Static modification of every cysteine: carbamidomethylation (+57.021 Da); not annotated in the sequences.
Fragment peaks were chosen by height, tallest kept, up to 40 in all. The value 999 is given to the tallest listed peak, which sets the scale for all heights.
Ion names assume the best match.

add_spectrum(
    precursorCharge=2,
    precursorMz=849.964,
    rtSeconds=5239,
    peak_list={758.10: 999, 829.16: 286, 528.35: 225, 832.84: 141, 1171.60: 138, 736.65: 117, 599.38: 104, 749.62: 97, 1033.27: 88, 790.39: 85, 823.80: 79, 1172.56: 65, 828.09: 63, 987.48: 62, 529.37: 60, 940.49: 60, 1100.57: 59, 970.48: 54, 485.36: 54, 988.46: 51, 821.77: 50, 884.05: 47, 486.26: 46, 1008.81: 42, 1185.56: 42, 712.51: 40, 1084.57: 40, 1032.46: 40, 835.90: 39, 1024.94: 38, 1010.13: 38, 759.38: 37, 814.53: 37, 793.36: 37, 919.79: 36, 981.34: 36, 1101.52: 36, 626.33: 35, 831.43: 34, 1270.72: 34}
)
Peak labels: 528.35 (y4), 599.38 (y5), 712.51 (y6), 1084.57 (y9), 1270.72 (y10), 758.10 (y12++), 814.53 (y13++), 987.48 (b8), 1100.57 (b9), 1171.60 (b10), 529.37 (y4 M+1), 1101.52 (b9 M+1), 1172.56 (b10 M+1)
Best hit: ALPFWNEEIAPK(carb)IK - 70%; else ALPFWNEEIAPKIK(carb) - 15%
The doubt is over which residue is modified.

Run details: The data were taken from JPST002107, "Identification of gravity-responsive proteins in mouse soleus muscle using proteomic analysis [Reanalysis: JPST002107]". The analysed material came from Mus musculus. Protease: trypsin. Setup: LTQ Orbitrap Elite, CID. Fragment masses are of low resolution, good to about 0.5 m/z.